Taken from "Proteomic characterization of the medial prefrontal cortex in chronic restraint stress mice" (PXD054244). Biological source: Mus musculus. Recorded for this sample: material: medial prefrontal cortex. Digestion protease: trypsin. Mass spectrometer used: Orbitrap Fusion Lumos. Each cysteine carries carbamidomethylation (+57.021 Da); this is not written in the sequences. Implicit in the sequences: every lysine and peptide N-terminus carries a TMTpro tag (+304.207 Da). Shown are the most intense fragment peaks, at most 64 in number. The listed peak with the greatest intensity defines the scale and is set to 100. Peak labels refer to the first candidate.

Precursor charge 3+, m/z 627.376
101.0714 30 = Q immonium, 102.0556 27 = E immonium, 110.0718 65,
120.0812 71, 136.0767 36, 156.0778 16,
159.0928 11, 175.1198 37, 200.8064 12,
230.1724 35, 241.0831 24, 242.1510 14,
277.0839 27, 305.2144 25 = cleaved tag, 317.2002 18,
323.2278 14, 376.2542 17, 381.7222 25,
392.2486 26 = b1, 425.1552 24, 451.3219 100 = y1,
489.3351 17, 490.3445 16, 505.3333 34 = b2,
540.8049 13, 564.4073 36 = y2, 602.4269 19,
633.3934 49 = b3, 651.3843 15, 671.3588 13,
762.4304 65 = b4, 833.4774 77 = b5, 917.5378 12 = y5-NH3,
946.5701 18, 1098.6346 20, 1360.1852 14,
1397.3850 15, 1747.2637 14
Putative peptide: SLQEALQNQLK
Confidence: very strong, 99%
Competing matches: none
Modifications: only the fixed ones
Chemical formula: C70[13C]14H144N18[15N]4O25
Calculated monoisotopic mass: 1879.1024 Da
Bond coverage: 7 of 10
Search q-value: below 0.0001
Protein match: Leucine zipper protein 2 (Luzp2, Q8BGY3)
Protein's organism: Mus musculus
Measured neutral mass: 1879.106 Da
Order taken from the database: L6-Q9